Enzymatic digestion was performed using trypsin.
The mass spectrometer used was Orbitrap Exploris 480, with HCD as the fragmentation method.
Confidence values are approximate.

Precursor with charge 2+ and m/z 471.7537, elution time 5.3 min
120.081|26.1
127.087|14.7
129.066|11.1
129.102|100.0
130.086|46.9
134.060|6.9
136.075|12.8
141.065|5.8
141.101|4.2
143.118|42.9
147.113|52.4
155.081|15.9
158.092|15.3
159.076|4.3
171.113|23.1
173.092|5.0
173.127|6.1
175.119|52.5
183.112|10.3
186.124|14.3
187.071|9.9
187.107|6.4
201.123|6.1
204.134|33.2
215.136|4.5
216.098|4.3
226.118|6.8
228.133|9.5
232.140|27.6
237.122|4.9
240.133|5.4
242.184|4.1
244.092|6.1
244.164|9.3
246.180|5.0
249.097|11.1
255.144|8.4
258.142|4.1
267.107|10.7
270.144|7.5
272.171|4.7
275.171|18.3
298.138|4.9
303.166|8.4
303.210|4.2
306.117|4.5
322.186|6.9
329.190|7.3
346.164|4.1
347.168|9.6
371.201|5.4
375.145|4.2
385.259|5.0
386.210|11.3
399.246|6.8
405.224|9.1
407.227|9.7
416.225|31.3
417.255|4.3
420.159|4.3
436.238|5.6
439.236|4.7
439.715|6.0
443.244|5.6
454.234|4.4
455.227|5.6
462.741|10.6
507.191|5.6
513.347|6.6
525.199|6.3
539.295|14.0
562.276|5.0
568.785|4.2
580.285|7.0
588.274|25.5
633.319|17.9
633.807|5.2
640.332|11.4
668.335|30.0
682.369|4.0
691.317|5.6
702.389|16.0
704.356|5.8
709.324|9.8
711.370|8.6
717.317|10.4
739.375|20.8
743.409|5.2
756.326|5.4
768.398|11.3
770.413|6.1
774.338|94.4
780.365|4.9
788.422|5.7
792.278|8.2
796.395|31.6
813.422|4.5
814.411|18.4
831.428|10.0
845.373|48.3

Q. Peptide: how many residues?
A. Its length is 9 residues.

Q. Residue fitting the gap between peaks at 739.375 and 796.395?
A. The separation is 57.020, consistent with glycine (G) at residue mass 57.021.

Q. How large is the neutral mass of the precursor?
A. 941.493 Da, the result of (m/z minus 1.00728) times 2.

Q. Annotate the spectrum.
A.
147.11 y1
204.13 y2
275.17 y3
788.42 y7
443.24 y8++
155.08 b2
539.30 b5
668.34 b6
739.38 b7
796.40 b8
129.10 y1-H2O
130.09 y1-NH3
186.12 y2-H2O
187.11 y2-NH3
258.14 y3-NH3
770.41 y7-H2O
127.09 a2
768.40 a8

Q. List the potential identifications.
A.
#1 GPIRDEAGK	firm, 99%

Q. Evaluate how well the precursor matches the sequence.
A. Taking 471.7538 as the calculated m/z, the error equals -0.2 ppm.